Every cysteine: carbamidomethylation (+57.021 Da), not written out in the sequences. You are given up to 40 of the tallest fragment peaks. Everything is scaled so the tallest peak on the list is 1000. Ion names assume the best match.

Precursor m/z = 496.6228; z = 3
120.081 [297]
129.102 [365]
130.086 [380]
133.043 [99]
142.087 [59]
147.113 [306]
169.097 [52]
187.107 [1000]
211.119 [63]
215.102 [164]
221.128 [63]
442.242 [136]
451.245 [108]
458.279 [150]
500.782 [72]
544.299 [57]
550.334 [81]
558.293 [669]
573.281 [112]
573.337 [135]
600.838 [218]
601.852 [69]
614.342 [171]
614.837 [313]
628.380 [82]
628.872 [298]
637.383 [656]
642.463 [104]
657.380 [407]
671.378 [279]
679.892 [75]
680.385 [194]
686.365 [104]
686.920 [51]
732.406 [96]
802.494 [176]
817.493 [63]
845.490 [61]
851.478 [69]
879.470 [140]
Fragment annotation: y1 +K 147.11, y5 642.46, y6 +C 802.49, y10 2+ 637.38, y11 2+ +V 686.92, y11 3+ 458.28, b2 +DV 215.10, b4 +AR 442.24, b5 +M 573.28, b6 +I 686.37, b9 2+ +CLR 558.29, b10 2+ +I 614.84, b11 2+ +I 671.38, y1-H2O 129.10, y1-NH3 130.09, y10-NH3 2+ 628.87, a2 187.11, imm C(cam) 133.04
Interpretation: DVARMICLRIIK [99%]
PTMs: only the fixed ones; Molecular formula: C64H118N20O16S2; Protein: Protein 4.1 homolog isoform X1 (LOC113494423, A0A7E5VJS5); Location: 2381-2392; Organism: Trichoplusia ni

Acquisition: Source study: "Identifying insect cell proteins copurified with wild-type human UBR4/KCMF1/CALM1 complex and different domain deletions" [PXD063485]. Source species: Trichoplusia ni. Sample conditions: strain: High Five cells; material: purified recombinant human UBR4/KCMF1/CALM1 complex with copurified insect proteins; extract: HisTrap affinity and size-exclusion purification. The protein sample was treated with trypsin for digestion. These are HCD spectra acquired on Orbitrap Exploris 480.